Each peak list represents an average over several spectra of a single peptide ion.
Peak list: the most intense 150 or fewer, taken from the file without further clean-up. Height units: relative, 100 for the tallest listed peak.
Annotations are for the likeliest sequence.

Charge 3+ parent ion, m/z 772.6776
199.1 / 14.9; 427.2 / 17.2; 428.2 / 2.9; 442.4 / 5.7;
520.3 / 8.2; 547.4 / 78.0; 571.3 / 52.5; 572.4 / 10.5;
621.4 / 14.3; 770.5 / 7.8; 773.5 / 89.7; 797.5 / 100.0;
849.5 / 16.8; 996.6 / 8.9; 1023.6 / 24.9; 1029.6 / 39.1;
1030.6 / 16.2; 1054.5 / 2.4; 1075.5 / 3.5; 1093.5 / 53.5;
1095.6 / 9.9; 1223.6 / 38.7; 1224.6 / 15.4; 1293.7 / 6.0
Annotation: 520.3 [y4] | 621.4 [y5] | 849.5 [y7] | 996.6 [y8] | 1093.5 [y9] | 547.4 [y9++] | 1293.7 [y11] | 442.4 [b4] | 571.3 [b5] | 797.5 [b7] | 1023.6 [b9] | 1223.6 [b11] | 1075.5 [y9-H2O] | 572.4 [b5 13C] | 1224.6 [b11 13C]
Best candidate: ARDVEPEPEAEPM(+15.99)DLTDEEK, 99%
Modified residues: oxidation on M13 | Matched intensity: 69% | Backbone bonds with an ion: 9 of 19 | Residues whose order the peaks leave open: A1-V4, P6-E7, P8-E9, A10-E11, D14-L15, D17-K20

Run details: Organism(s): Zea mays. The fragmentation method was HCD. Fragment masses are of low resolution, good to about 0.5 m/z.